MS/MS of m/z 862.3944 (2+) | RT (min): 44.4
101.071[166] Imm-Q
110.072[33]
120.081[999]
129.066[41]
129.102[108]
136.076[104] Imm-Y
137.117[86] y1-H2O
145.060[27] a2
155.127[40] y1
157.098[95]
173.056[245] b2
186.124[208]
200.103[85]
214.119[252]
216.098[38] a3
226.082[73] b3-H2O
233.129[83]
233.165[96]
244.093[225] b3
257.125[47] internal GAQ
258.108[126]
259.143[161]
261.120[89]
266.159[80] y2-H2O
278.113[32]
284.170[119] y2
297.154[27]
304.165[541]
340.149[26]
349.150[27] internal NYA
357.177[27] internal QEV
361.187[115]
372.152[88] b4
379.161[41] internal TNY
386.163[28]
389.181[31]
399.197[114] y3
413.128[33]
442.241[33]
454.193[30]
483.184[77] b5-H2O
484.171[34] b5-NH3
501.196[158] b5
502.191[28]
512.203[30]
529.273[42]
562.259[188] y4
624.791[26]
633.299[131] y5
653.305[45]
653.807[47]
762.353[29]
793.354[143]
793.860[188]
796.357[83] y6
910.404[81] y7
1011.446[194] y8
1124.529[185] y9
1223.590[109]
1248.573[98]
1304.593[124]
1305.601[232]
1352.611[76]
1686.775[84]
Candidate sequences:
#1 DGAQEVLTNYAYDEK[+8.0142], near certain, 99%
Mods: a heavy SILAC label on K15
Formula: C68[13C]6H110N16[15N]2O29
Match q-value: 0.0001
Protein match: TATA box-binding protein-associated factor RNA polymerase I subunit A (TAF1A, Q15573)

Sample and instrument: Derived from Homo sapiens. Sample conditions: strain: HEK293T; material: nuclear extract pull-down; extract: mononucleosome pull-down, in-gel digest; bait: H2AK119ub1 mononucleosome and unmodified H2A mononucleosome mixed. Proteolytic enzyme: trypsin. Acquisition: HCD on Q Exactive.